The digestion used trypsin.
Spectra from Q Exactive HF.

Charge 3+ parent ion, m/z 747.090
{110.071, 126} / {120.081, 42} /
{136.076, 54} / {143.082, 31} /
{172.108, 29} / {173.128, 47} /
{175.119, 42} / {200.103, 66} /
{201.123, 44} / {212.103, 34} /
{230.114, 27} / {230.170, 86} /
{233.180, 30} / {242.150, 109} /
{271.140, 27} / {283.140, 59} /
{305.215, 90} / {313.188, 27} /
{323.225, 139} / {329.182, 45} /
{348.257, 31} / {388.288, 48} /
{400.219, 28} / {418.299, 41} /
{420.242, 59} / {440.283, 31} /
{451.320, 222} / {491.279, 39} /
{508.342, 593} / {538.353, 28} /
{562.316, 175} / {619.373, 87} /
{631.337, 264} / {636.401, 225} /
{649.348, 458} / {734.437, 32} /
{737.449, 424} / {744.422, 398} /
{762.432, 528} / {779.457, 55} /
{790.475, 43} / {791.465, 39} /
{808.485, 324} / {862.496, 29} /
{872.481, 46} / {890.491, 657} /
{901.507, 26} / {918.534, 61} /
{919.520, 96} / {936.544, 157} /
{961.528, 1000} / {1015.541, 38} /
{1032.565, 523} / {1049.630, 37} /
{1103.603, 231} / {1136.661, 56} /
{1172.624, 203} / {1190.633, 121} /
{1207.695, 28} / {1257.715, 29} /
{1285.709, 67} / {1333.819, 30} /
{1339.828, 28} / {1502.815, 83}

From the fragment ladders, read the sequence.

The precursor ion (m/z 747.090, charge 3+) has a neutral mass of 2238.248 Da.

The y ladder begins at 19.018 (water plus a proton) and is read from the C-terminus:
y1 451.320: +432.302 = K(+304.21)
y2 508.342: +57.022 = G
y3 636.401: +128.059 = Q
y4 737.449: +101.048 = T
y5 808.485: +71.036 = A
y6 936.544: +128.059 = Q
y7 1049.630: +113.086 = L/I
y8 1136.661: +87.031 = S
y9 1207.695: +71.034 = A
The whole peptide (MH+) lies 1031.56 above the last y ion, matching an unread stretch

Beginning at a proton (1.007), read the b ions from the N-terminus:
b1 420.242: +419.235 = D with the terminal +304.21
b2 491.279: +71.037 = A
b3 562.316: +71.037 = A
b4 649.348: +87.032 = S
b5 762.432: +113.084 = L/I
b6 890.491: +128.059 = Q
b7 961.528: +71.037 = A
b8 1032.565: +71.037 = A
b9 1103.603: +71.038 = A
b10 1190.633: +87.030 = S
b 1502.815: +312.182 = an unread stretch

We match the spectrum to [+304.2071]-DAASLQAAASLQATQGK[+304.2071], calculated mass 2238.247 Da. The mass differences alone cannot distinguish L from I.

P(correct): 99%
Labelled peaks:
  143.082 int. AA
  172.108 int. QA-CO
  173.128 int. SL-CO
  200.103 int. QA
  201.123 int. SL
  212.103 int. TQ-H2O
  230.114 int. TQ
  242.150 int. LQ
  271.140 int. QAA
  305.215 cleaved tag
  313.188 int. LQA
  329.182 int. SLQ
  400.219 int. ASLQ
  420.242 b1
  451.320 y1
  491.279 b2
  508.342 y2
  562.316 b3
  619.373 y3-NH3
  631.337 b4-H2O
  636.401 y3
  649.348 b4
  734.437 a5
  737.449 y4
  744.422 b5-H2O
  762.432 b5
  790.475 y5-H2O
  791.465 y5-NH3
  808.485 y5
  862.496 a6
  872.481 b6-H2O
  890.491 b6
  901.507 y16-H2O^2
  918.534 y6-H2O
  919.520 y6-NH3
  936.544 y6
  961.528 b7
  1015.541 b8-NH3
  1032.565 b8
  1049.630 y7
  1103.603 b9
  1136.661 y8
  1172.624 b10-H2O
  1190.633 b10
  1207.695 y9
  1285.709 b11-H2O
  1502.815 b13